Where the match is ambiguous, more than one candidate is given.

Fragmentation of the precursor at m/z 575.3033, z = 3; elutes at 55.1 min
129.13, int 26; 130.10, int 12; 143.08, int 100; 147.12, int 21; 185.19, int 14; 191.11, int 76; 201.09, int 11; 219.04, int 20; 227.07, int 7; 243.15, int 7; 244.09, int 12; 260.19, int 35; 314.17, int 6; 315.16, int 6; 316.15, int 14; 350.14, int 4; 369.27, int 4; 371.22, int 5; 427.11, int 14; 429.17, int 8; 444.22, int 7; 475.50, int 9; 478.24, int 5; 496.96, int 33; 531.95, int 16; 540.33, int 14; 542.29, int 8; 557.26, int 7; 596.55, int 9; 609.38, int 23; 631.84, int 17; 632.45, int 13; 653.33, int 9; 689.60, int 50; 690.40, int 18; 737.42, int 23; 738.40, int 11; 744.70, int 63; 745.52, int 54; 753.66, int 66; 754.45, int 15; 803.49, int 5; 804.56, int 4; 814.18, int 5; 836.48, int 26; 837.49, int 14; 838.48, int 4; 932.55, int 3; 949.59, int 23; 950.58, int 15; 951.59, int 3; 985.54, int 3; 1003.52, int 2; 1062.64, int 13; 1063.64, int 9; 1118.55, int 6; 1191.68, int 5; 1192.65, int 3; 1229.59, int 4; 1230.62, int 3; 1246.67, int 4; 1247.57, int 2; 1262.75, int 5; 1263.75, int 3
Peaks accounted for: y1+ +K at 147.12, y2+ +I at 260.19, y5+ +GYE at 609.38, y6+ +K at 737.42, y6++ at 369.27, y7+ +V at 836.48, y8+ +L at 949.59, y8++ at 475.50, y9+ +L at 1062.64, y9++ at 531.95, y10+ +E at 1191.68, y10++ at 596.55, y11+ +A at 1262.75, y11++ at 631.84, y12++ +D at 689.60, y13++ +Q at 753.66, b2+ +SM at 219.04, y1-H2O+ at 129.13, y2-NH3+ at 243.15, y3-H2O+ at 371.22, y8-NH3+ at 932.55, b2-H2O+ at 201.09, b4-H2O+ at 444.22, a2+ at 191.11, y6+ isotope at 738.40, y7+ isotope at 837.49, y8+ isotope at 950.58, y9+ isotope at 1063.64, y10+ isotope at 1192.65, y11+ isotope at 1263.75
Putative IDs: {"SMQDAELLVKGYEIK": "99%"}
Calculated monoisotopic mass: 1722.8862 Da
Explained intensity: 54%
From protein: Microtubule-actin cross-linking factor 1, isoforms 1/2/3/4 (Macf1, Q9QXZ0)
Protein's organism: Mus musculus
Precursor neutral mass: 1722.888 Da

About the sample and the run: The origin of the sample is Mus musculus. The proteins had been digested by trypsin. Tandem mass spectra were obtained on Orbitrap Fusion by means of HCD fragmentation. Expect fragment mass errors of up to 0.5 m/z.